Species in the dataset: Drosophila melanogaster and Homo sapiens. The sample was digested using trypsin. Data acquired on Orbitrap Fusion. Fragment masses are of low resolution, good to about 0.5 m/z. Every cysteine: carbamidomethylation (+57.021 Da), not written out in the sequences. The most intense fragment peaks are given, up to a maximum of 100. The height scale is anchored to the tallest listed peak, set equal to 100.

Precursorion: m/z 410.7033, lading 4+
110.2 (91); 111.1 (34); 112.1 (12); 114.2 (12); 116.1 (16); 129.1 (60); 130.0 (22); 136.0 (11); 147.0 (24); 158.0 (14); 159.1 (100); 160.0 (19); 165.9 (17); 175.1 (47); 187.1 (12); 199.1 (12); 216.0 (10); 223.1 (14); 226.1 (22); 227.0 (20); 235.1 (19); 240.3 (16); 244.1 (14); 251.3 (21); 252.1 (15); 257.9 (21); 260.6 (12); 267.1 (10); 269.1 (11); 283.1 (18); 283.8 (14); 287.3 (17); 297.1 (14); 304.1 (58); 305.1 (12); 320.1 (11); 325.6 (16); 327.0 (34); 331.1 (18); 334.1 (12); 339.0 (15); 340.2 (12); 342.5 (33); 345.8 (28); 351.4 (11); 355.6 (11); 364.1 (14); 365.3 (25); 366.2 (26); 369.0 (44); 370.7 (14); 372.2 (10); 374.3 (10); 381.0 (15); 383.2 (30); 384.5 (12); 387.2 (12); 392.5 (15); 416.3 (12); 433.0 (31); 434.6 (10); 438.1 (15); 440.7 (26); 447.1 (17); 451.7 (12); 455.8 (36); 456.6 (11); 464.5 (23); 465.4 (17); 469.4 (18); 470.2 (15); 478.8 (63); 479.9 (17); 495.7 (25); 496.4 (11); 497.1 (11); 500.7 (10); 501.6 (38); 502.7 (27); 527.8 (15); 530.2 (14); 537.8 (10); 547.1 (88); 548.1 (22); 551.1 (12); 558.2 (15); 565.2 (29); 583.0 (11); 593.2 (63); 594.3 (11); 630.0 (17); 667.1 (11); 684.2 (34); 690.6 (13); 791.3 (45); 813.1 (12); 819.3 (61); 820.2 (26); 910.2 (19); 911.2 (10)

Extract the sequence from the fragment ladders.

At charge 4+, a precursor m/z of 410.7033 gives a neutral mass of 1638.784 Da.

With water plus a proton (19.018) as the starting point, the y ladder from the C-terminus reads:
y1 175.1: +156.1 = R
y2 304.1: +129.0 = E
y3 433.0: +128.9 = E
y4 547.1: +114.1 = N
y5 684.2: +137.1 = H
y6 813.1: +128.9 = E
y7 910.2: +97.1 = P
Last y ion to MH+: 729.6 = a gap of unknown composition

From a start of one proton (1.007), the b ions read from the N-terminal end:
b2 235.1: +234.1 = a gap that fits A + Y, or F + S, or H + P, or M(+15.99) + S (order open)
b3 364.1: +129.0 = E

b 364.1 plus y 910.2 differs from the neutral mass plus two protons by 366.5 = a gap of unknown composition

That gives <gap 234.1>E<gap 366.5>PEHNEER; these steps do not settle the rest.

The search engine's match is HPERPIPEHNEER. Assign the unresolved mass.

234.1 = HP (calculated 234.112)
366.5 = RPI (calculated 366.238)
Its calculated mass is 1638.786 Da, and the precursor gives 1638.784.

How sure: 99%
What each peak is:
110.2: immonium H
175.1: y1+
235.1: b2+
304.1: y2+
342.5: y5++
364.1: b3+
433.0: y3+
455.8: y7++
478.8: b8++
501.6: y12+++
547.1: y4+
548.1: y4+ 13C
684.2: y5+
813.1: y6+
910.2: y7+
911.2: y7+ 13C